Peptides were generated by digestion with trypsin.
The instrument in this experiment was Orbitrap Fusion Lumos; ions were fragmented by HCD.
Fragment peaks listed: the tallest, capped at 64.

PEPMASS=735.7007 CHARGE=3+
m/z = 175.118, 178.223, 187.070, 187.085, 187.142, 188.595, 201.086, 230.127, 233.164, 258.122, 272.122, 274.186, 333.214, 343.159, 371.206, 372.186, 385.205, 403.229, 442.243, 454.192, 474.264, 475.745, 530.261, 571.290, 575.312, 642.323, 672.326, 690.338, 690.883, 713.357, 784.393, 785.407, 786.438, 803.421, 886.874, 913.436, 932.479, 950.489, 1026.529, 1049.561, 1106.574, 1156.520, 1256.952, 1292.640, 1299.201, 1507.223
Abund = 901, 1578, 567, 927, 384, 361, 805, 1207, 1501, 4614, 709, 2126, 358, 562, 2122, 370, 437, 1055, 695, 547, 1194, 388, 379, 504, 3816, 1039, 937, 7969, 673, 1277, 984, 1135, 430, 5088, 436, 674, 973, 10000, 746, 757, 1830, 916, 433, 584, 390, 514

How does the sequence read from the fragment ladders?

In neutral form, the 3+ precursor at m/z 735.7007 has a mass of 2204.080 Da.

The y ladder begins at 19.018 (water plus a proton) and is read from the C-terminus:
y1 175.118: +156.100 = R
y2 274.186: +99.068 = V
y3 403.229: +129.043 = E
y4 474.264: +71.035 = A
y5 575.312: +101.048 = T
y6 690.338: +115.026 = D
y7 803.421: +113.083 = L/I
y8 950.489: +147.068 = F
y9 1049.561: +99.072 = V
y10 1106.574: +57.013 = G
y? 1292.640: +186.066 = possibly W, or A + D, or E + G (order not shown)
From the last y ion up to MH+: 912.45 = an unassigned stretch

For the b series, read from the N-terminus and start from a proton (1.007):
b2 258.122: +257.115 = possibly A + W, or E + Q (order not shown)
b3 371.206: +113.084 = L/I
b4 442.243: +71.037 = A
b5 571.290: +129.047 = E
b6 642.323: +71.033 = A
b7 713.357: +71.034 = A
b8 784.393: +71.036 = A
b9 913.436: +129.043 = E
b? 1156.520: +243.084 = possibly D + Q, or E + N, or G + W (order not shown)

The steps fix <257.115>LAEAAAE<186.066>GVFLDTAEVR, where a mass stands for residues that they leave open. I and L are not distinguished.

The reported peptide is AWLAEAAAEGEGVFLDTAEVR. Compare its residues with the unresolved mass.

Gap 257.115 -> AW (257.116)
Gap 186.066 -> GE (186.064)
Total: 2204.075 Da calculated, 2204.080 Da from the precursor.

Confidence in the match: 99%
Annotated peaks: 175.118 = y1; 187.070 = EG internal; 201.086 = AE internal; 230.127 = a2; 258.122 = b2; 272.122 = AEA internal; 274.186 = y2; 343.159 = AEAA internal; 371.206 = b3; 385.205 = LAEA internal; 403.229 = y3; 442.243 = b4; 474.264 = y4; 475.745 = y8^2; 571.290 = b5; 575.312 = y5; 642.323 = b6; 672.326 = y6-H2O; 690.338 = y6; 713.357 = b7; 784.393 = b8; 785.407 = y7-H2O; 803.421 = y7; 913.436 = b9; 932.479 = y8-H2O; 950.489 = y8; 1049.561 = y9; 1106.574 = y10; 1156.520 = b12; 1292.640 = y12